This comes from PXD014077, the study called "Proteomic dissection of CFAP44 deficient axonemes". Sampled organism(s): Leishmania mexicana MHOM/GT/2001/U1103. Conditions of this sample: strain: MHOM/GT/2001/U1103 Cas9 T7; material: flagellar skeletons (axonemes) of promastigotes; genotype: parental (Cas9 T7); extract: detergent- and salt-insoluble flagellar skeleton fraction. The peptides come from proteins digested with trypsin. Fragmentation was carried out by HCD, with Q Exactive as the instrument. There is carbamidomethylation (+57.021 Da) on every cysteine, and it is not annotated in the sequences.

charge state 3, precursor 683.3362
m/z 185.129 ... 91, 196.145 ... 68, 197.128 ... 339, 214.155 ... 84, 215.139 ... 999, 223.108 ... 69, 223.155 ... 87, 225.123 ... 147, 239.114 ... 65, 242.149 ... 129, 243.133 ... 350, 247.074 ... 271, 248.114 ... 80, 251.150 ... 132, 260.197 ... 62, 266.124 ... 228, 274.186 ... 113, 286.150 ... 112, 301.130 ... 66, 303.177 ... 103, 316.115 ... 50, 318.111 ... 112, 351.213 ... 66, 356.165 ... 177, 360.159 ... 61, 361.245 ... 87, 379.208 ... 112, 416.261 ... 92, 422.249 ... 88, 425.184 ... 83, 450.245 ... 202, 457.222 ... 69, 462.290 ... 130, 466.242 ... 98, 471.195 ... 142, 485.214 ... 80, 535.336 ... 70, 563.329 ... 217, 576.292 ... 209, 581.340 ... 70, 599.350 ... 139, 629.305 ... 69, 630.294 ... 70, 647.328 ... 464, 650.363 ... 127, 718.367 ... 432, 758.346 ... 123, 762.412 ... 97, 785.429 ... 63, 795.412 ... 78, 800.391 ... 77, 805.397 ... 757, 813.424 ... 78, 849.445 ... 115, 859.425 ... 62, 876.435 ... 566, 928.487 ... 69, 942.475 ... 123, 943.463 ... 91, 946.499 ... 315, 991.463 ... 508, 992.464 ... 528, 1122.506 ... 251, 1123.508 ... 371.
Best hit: AIGAHLSYECPSYHTTLK (near certain)
Molecular formula: C91H138N24O28S
Bonds covered: 14 of 17
Organism: Leishmania mexicana
Measured neutral mass: 2046.987 Da
Order not shown by the fragments: A1-I2, A4-H5, L17-K18
Peaks accounted for: 260.197: y2 | 361.245: y3 | 462.290: y4 | 599.350: y5 | 762.412: y6 | 849.445: y7 | 946.499: y8 | 185.129: b2 | 242.149: b3 | 450.245: b5 | 563.329: b6 | 650.363: b7 | 813.424: b8 | 942.475: b9 | 581.340: y5-H2O | 928.487: y8-H2O | 795.412: b8-H2O | 214.155: a3 | 422.249: a5 | 535.336: a6 | 785.429: a8
Likely also present: ELMDASAACIQR/2 at m/z 682.82, with 243.133: b2 | 303.177: y2 | 416.261: y3 | 576.292: y4 | 647.328: y5 | 718.367: y6 | 805.397: y7 | 876.435: y8 | 991.463: y9 | 1122.506: y10